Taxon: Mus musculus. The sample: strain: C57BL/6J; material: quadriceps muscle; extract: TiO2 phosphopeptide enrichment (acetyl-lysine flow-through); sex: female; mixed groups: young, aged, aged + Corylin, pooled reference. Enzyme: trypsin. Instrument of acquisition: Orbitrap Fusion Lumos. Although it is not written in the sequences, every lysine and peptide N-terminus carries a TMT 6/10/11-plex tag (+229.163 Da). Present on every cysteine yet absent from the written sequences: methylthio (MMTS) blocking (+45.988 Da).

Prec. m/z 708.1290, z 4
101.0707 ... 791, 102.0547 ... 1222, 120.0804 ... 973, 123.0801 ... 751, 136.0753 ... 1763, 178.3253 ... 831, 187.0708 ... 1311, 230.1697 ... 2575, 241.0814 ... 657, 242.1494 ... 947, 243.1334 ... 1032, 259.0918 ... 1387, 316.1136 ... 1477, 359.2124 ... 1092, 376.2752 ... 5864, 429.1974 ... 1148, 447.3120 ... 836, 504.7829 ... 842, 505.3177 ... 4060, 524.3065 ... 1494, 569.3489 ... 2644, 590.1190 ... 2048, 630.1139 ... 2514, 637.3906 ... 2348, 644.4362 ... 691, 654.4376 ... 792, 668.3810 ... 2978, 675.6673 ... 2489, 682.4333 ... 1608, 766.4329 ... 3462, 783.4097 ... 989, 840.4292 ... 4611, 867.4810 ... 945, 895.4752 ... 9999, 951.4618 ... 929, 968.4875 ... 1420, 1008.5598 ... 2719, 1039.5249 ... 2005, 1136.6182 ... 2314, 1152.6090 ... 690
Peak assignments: 376.2752 y1 +K, 505.3177 y2 +E, 668.3810 y3 +Y, 783.4097 y4 +D, 840.4292 y5 +G, 968.4875 y6 +Q, 1039.5249 y7 +A, 1152.6090 y8 +L, 524.3065 b2 +FF, 637.3906 b3 +L, 766.4329 b4 +E, 895.4752 b5 +E, 1008.5598 b6 +I, 1136.6182 b7 +Q, 951.4618 y6-NH3, 867.4810 a5, 187.0708 int(GE), 241.0814 int(EE-H2O), 242.1494 int(IQ), 243.1334 int(LE), 259.0918 int(EE), 316.1136 int(GEE), 429.1974 int(LGEE), 101.0707 imm. Q, 102.0547 imm. E, 120.0804 imm. F, 136.0753 imm. Y, 230.1697 intact tag
Peptide matches: {"FFLEEIQLGEELLAQGDYEK": "99%"}
Mods: only the fixed ones
Formula: C125[13C]8H203N25[15N]2O40
Monoisotopic mass: 2828.4890 Da
Matched intensity: 78%
Cleavages seen: 14 of 19
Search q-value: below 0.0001
Protein: Mitochondrial import receptor subunit TOM20 homolog (Tomm20, Q9DCC8)
Residues: 69-88
Protein's organism: Mus musculus
Observed mass: 2828.487 Da